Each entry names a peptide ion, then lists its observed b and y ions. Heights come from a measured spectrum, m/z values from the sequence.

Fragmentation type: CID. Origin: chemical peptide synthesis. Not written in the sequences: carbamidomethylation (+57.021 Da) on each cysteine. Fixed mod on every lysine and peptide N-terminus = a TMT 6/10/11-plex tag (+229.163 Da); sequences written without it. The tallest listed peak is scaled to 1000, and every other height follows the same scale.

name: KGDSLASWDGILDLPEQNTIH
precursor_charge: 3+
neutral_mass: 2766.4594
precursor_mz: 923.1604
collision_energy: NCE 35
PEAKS
380.242 160 <b3++>
423.758 30 <b4++>
480.300 50 <b5++>
484.251 20 <y4>
515.818 110 <b6++>
559.335 110 <b7++>
587.428 20 <b1>
612.310 30 <y5>
644.450 10 <b2>
652.374 70 <b8++>
709.888 730 <b9++>
738.398 360 <b10++>
741.353 20 <y6>
759.477 110 <b3>
794.940 520 <b11++>
838.405 590 <y7>
851.482 340 <b12++>
908.996 540 <b13++>
951.489 320 <y8>
959.593 30 <b5>
965.538 1000 <b14++>
1014.064 10 <b15++>
1030.630 60 <b6>
1066.516 280 <y9>
1078.586 100 <b16++>
1117.662 40 <b7>
1142.615 90 <b17++>
1179.600 280 <y10>
1199.636 60 <b18++>
1250.160 110 <b19++>
1292.684 40 <y11>
1303.741 20 <b8>
1306.702 290 <b20++>
1349.706 180 <y12>
1418.768 60 <b9>
1464.733 40 <y13>
1475.789 10 <b10>
1588.874 20 <b11>
1650.812 10 <y14>
1737.844 10 <y15>
1816.984 20 <b13>
1930.069 30 <b14>

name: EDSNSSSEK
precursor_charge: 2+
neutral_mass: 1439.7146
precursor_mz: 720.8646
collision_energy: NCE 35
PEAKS
359.213 225 <b1>
376.276 425 <y1>
474.240 1000 <b2>
484.248 50 <y7++>
505.318 112 <y2>
561.272 125 <b3>
592.350 200 <y3>
675.315 262 <b4>
679.382 225 <y4>
762.347 25 <b5>
766.414 125 <y5>
849.379 88 <b6>
880.457 200 <y6>
936.411 62 <b7>
967.489 712 <y7>
1065.453 262 <b8>
1082.516 162 <y8>

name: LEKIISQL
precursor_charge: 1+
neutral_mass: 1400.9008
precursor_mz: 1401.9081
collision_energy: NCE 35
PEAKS
472.297 30 <b2>
829.555 550 <b3>
930.619 160 <y6>
942.639 870 <b4>
1055.723 1000 <b5>
1059.661 160 <y7>
1142.755 320 <b6>
1270.813 760 <b7>

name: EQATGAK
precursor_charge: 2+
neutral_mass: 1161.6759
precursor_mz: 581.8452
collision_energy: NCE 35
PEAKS
303.195 70 <y4++>
338.713 10 <y5++>
359.213 940 <b1>
376.276 680 <y1>
402.742 40 <y6++>
447.313 220 <y2>
487.271 700 <b2>
504.334 890 <y3>
558.308 940 <b3>
605.382 1000 <y4>
659.356 370 <b4>
676.419 880 <y5>
716.378 240 <b5>
787.415 770 <b6>
804.478 720 <y6>

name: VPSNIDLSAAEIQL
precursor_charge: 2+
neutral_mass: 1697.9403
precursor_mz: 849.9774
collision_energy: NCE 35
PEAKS
260.160 286 <y2>
329.239 905 <b1>
373.245 238 <y3>
502.287 238 <y4>
513.323 191 <b3>
573.324 333 <y5>
627.366 143 <b4>
644.361 286 <y6>
731.393 572 <y7>
740.450 476 <b5>
959.504 95 <y9>
968.561 1000 <b7>
1055.593 715 <b8>
1072.589 143 <y10>
1126.631 572 <b9>
1186.631 48 <y11>
1197.668 524 <b10>
1326.710 619 <b11>
1370.716 619 <y13>
1439.794 952 <b12>

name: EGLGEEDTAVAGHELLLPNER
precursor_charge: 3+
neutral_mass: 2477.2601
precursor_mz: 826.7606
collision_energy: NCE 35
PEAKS
359.213 40 <b1>
416.234 30 <b2>
418.204 10 <y3>
515.257 730 <y4>
529.318 120 <b3>
560.809 160 <y9++>
586.340 70 <b4>
589.320 60 <y10++>
624.838 90 <y11++>
628.341 520 <y5>
674.373 80 <y12++>
709.891 30 <y13++>
715.382 220 <b5>
741.425 440 <y6>
748.365 290 <b13++>
760.415 190 <y14++>
812.886 410 <b14++>
844.425 110 <b6>
854.509 610 <y7>
869.428 950 <b15++>
882.450 30 <y16++>
925.970 1000 <b16++>
959.452 320 <b7>
975.482 30 <y18++>
982.512 560 <b17++>
983.552 630 <y8>
1032.024 10 <y19++>
1060.500 120 <b8>
1088.060 30 <b19++>
1120.611 140 <y9>
1131.537 300 <b9>
1152.581 100 <b20++>
1177.632 340 <y10>
1230.605 270 <b10>
1248.670 240 <y11>
1301.642 220 <b11>
1347.738 50 <y12>
1358.664 290 <b12>
1418.775 20 <y13>

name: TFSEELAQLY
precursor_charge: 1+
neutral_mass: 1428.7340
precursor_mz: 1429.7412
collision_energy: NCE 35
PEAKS
478.286 20 <b2>
565.318 20 <b3>
694.361 80 <b4>
823.404 270 <b5>
936.488 350 <b6>
1007.525 460 <b7>
1135.583 1000 <b8>
1248.667 780 <b9>

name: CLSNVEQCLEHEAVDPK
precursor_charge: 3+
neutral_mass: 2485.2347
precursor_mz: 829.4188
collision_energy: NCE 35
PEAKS
376.276 130 <y1>
390.201 20 <b1>
473.328 1000 <y2>
503.285 20 <b2>
512.785 60 <y7++>
577.306 20 <y8++>
588.355 120 <y3>
590.317 20 <b3>
633.848 10 <y9++>
687.424 90 <y4>
704.360 40 <b4>
713.864 20 <y10++>
758.461 150 <y5>
777.893 40 <y11++>
800.376 120 <b11++>
803.428 100 <b5>
842.414 40 <y12++>
864.898 380 <b12++>
887.504 70 <y6>
891.948 30 <y13++>
900.416 210 <b13++>
932.471 80 <b6>
948.970 30 <y14++>
949.951 260 <b14++>
992.486 10 <y15++>
1007.464 740 <b15++>
1024.562 50 <y7>
1049.028 20 <y16++>
1055.990 40 <b16++>
1060.529 50 <b7>
1153.605 20 <y8>
1220.560 30 <b8>
1333.644 50 <b9>
1462.687 120 <b10>